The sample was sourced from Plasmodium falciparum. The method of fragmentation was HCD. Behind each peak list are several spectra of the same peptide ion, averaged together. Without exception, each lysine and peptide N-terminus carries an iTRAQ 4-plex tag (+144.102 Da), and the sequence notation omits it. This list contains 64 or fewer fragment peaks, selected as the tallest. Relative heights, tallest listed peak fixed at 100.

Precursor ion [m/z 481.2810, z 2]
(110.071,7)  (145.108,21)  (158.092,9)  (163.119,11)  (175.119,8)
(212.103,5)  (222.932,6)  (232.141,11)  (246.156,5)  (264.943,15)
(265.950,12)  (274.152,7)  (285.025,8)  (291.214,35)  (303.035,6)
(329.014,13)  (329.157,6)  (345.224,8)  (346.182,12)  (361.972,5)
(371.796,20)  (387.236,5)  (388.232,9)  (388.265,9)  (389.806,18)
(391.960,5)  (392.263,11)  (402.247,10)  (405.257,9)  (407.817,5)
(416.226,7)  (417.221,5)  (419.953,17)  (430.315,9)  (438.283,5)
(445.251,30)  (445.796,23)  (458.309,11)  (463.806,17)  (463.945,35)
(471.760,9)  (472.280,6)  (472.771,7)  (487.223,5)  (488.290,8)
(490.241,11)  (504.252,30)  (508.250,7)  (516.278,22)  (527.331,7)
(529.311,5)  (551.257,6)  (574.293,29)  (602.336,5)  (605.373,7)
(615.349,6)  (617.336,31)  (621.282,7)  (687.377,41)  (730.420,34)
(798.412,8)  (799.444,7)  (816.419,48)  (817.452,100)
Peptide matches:
1. SLISNQR (99%)
Modifications: only the fixed ones
Calculated mass: 960.5474 Da
Labelled peaks: cleaved tag 145.108 | y_1-NH3 158.092 | y_1 175.119 | b_1 232.141 | b_2 345.224 | y_3 417.221 | a_3 430.315 | b_3 458.309 | precursor-H2O^2 472.280 | precursor-NH3^2 472.771 | y_4-NH3 487.223 | y_4 504.252 | b_4-H2O 527.331 | y_5 617.336 | y_6 730.420